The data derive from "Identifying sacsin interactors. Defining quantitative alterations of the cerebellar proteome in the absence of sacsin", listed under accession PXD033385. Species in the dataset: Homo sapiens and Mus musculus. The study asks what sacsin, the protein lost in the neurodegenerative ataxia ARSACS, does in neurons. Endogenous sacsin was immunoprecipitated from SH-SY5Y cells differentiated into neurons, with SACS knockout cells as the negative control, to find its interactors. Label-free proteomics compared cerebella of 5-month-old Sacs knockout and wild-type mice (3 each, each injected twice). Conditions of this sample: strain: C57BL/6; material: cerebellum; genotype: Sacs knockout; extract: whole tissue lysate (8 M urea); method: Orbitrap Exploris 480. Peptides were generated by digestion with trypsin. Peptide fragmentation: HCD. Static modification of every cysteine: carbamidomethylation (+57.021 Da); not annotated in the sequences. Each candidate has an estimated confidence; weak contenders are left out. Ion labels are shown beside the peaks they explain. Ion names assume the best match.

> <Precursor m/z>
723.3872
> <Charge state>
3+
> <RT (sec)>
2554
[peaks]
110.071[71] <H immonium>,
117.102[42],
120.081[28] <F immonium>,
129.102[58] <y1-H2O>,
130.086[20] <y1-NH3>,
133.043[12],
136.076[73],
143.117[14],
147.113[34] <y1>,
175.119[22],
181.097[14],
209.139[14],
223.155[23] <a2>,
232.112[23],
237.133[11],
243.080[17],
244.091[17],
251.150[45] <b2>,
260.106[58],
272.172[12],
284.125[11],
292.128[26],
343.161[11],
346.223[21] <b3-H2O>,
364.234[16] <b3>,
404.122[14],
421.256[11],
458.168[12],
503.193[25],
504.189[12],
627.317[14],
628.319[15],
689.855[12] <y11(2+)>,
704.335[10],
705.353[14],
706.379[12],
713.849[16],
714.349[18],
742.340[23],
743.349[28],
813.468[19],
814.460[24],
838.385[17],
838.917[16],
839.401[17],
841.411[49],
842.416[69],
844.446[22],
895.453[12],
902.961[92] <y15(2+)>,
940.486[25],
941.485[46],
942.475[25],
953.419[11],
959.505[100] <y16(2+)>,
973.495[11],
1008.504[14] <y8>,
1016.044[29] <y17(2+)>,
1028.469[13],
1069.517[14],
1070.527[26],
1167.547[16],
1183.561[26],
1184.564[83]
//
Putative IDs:
  HLLPLTDRVDSFNEEVRK | 90%
Mods: none | Molecular formula: C95H154N28O30 | Error: +0.6 ppm | Bonds covered: 6 of 17 | Residues whose order the peaks leave open: P4-D7, R8-D10, S11-R17